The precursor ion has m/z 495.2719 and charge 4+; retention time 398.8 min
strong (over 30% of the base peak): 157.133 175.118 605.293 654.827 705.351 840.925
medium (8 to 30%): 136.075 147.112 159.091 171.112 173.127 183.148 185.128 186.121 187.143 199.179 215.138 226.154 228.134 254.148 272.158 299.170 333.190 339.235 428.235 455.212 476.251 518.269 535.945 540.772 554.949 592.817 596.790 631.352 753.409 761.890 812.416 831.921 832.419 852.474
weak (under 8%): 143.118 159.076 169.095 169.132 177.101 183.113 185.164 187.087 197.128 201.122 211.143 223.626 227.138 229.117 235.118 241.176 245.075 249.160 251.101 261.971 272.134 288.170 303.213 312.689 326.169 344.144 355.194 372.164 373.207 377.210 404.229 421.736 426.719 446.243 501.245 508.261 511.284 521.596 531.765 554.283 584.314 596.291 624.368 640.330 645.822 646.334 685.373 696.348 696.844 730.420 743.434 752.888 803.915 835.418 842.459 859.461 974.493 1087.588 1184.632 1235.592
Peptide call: AILGTLTVEEVYKDRDR, probability 0.99
PTMs: none
Elemental formula: C86H144N24O29
Theoretical neutral mass: 1977.0531 Da
Error: +2.7 ppm
Protein: Band 7 domain-containing protein (TRIADDRAFT_28679, B3S497)
Protein positions: 112-128
Observed mass: 1977.058 Da
Fragment matches: 136.08 [immonium Y]; 143.12 [internal LG-CO]; 157.13 [a2]; 159.08 [internal GT]; 171.11 [internal LG]; 173.13 [internal TV-CO]; 175.12 [y1]; 183.11 [internal TV-H2O]; 185.13 [b2]; 187.14 [internal TL-CO]; 197.13 [internal TL-H2O]; 201.12 [internal TV]; 215.14 [internal TL]; 223.63 [y3²⁺]; 229.12 [internal VE]; 254.15 [internal LGT-H2O]; 272.13 [y2-H2O]; 272.16 [internal LGT]; 373.21 [internal GTLT]; 426.72 [y6²⁺]; 428.24 [y3-H2O]; 446.24 [y3]; 476.25 [y7²⁺]; 508.26 [y12³⁺]; 531.77 [y8-H2O²⁺]; 540.77 [y8²⁺]; 596.29 [y9-H2O²⁺]; 596.79 [y9-H2O²⁺ M+1]; 605.29 [y9²⁺]; 645.82 [y10-H2O²⁺]; 654.83 [y10²⁺]; 696.35 [y11-H2O²⁺]; 696.84 [y11-NH3²⁺]; 705.35 [y11²⁺]; 752.89 [y12-H2O²⁺]; 761.89 [y12²⁺]; 812.42 [y13²⁺]; 831.92 [y14-H2O²⁺]; 832.42 [y14-NH3²⁺]; 840.93 [y14²⁺]

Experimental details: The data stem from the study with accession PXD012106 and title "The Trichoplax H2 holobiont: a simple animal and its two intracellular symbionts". organism=Trichoplax sp. H2. Sample conditions: material: whole animals. For digestion, trypsin was used. Acquired on Q Exactive with HCD.